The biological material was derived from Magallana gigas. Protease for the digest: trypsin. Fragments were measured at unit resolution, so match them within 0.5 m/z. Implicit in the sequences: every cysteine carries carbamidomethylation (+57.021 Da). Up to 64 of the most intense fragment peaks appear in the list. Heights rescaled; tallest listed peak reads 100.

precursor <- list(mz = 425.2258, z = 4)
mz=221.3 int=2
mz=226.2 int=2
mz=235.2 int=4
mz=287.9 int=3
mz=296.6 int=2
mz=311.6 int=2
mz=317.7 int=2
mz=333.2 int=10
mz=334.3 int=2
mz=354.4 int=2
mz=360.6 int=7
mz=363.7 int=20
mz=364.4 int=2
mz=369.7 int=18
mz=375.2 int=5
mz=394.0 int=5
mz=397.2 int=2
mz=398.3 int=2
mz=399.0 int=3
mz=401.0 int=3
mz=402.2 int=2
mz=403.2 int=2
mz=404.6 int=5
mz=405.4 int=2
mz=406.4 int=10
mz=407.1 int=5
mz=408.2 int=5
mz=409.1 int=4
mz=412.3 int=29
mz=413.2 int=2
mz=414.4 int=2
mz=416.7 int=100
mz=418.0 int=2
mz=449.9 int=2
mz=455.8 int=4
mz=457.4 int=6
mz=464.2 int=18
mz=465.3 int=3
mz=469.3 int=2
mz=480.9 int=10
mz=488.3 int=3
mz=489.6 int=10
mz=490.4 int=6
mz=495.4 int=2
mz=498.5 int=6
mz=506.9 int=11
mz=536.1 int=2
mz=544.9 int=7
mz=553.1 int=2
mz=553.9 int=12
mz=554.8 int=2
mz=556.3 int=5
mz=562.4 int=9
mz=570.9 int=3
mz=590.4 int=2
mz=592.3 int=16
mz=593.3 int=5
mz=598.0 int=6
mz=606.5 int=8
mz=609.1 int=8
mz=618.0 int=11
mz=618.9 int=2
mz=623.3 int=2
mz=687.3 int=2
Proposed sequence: EKGTAAAHVIQQMWK (very high, 99%)
Mods: none | Elemental formula: C75H120N22O21S | Calculated monoisotopic mass: 1696.8719 Da | Matched intensity: 31% | Bonds covered: 4 of 14 | Residues the ladder does not order: E1-A5, A6-Q11, W14-K15
Peak annotations: 333.2 y2; 369.7 b11+++; 412.3 b12+++; 464.2 y3; 465.3 y3 isotope; 480.9 b10-H2O++ or y13+++; 553.9 b11++; 592.3 y4; 593.3 y4 isotope; 606.5 y10++; 618.0 b12++